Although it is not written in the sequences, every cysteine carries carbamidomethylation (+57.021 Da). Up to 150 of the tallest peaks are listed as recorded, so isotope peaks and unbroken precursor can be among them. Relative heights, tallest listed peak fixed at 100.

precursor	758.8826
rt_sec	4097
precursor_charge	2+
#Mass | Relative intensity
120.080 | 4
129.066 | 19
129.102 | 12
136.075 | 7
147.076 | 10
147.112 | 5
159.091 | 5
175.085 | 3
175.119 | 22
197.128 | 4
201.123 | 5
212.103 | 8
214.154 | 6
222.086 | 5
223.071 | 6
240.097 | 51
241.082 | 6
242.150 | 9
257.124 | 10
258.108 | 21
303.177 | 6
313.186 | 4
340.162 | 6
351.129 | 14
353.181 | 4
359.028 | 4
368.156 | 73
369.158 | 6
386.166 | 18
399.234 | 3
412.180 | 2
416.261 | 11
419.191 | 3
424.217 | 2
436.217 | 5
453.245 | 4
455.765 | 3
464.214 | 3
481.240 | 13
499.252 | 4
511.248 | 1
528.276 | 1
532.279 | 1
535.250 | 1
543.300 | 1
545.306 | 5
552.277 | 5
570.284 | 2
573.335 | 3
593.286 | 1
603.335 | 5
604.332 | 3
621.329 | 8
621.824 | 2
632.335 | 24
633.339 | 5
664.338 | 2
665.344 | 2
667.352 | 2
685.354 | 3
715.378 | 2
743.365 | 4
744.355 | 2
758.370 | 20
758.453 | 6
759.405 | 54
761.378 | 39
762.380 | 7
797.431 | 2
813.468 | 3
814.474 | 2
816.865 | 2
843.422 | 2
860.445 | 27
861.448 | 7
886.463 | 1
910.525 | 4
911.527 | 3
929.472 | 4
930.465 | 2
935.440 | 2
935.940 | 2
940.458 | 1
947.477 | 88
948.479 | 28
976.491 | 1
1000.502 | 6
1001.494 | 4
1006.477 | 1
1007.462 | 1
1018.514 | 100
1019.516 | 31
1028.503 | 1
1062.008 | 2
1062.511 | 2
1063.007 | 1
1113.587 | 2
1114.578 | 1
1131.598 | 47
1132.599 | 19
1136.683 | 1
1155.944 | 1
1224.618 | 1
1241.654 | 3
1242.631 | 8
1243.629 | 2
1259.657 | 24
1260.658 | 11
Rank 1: EQQLASVESELQR [99%]
Elemental formula: C62H105N19O25
Theoretical neutral mass: 1515.7529 Da
Matched intensity: 73%
From protein: Centrosomal protein of 120 kDa (CEP120, Q8N960)
Species: Homo sapiens
Residues the ladder does not order: E1-Q2
What each peak is: y1 175.119; y2 303.177; y3 416.261; y4 545.306; y5 632.335; y6 761.378; y7 860.445; y8 947.477; y9 1018.514; y10 1131.598; y11 1259.657; b2 258.108; b3 386.166; b4 499.252; b5 570.284; y3-NH3 399.234; y4-NH3 528.276; y6-H2O 743.365; y6-NH3 744.355; y7-NH3 843.422; y8-H2O 929.472; y9-H2O 1000.502; y10-H2O 1113.587; y11-H2O 1241.654; y11-NH3 1242.631; y11-H2O(2+) 621.329; y12-H2O(2+) 685.354; b2-H2O 240.097; b2-NH3 241.082; b3-H2O 368.156; b4-H2O 481.240; b5-H2O 552.277; internal-QL-CO 214.154; internal-QL 242.150; internal-QQ 257.124; internal-QLA 313.186; b3-H2O iso1 369.158; y5 iso1 633.339; y6 iso1 762.380; y7 iso1 861.448; y8 iso1 948.479; y9 iso1 1019.516; y10 iso1 1132.599; y11-NH3 iso1 1243.629; y11 iso1 1260.658

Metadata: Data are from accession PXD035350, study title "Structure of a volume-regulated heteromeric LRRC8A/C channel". Species in the dataset: Homo sapiens and Mus musculus. Digestion protease: trypsin. Instrument = Orbitrap Exploris 480.